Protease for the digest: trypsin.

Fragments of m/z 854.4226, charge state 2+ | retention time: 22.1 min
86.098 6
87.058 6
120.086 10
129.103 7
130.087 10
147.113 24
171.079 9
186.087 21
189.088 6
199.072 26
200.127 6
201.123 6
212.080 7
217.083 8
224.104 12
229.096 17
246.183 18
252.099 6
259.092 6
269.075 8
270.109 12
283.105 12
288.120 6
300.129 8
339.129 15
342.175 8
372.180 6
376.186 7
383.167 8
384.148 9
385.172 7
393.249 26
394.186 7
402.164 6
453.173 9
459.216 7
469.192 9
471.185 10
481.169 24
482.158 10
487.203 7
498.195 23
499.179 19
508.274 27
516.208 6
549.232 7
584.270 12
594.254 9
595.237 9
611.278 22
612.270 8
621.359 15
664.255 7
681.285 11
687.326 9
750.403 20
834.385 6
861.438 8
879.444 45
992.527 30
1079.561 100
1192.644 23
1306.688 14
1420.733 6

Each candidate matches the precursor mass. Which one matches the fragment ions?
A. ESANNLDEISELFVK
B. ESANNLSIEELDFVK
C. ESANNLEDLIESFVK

B, sequence ESANNLSIEELDFVK. Count of matched b and y ions: 11 for A, 16 for B and 11 for C.

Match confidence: 99%
Peak labels: imm L/I (86.098), imm N (87.058), y1-H2O (129.103), y1-NH3 (130.087), y1 (147.113), int. AN (186.087), a2 (189.088), b2-H2O (199.072), int. LS (201.123), b2 (217.083), int. NN (229.096), y2 (246.183), int. EE (259.092), b3-H2O (270.109), b3 (288.120), int. ANN (300.129), int. NNL (342.175), int. IEE (372.180), int. LDF (376.186), b4-H2O (384.148), y3 (393.249), b4 (402.164), int. EELD (487.203), b5-H2O (498.195), b5-NH3 (499.179), y4 (508.274), b5 (516.208), b6-H2O (611.278), b6-NH3 (612.270), y5 (621.359), y6 (750.403), y7-H2O (861.438), y7 (879.444), y8 (992.527), y9 (1079.561), y10 (1192.644), y11 (1306.688), y12 (1420.733)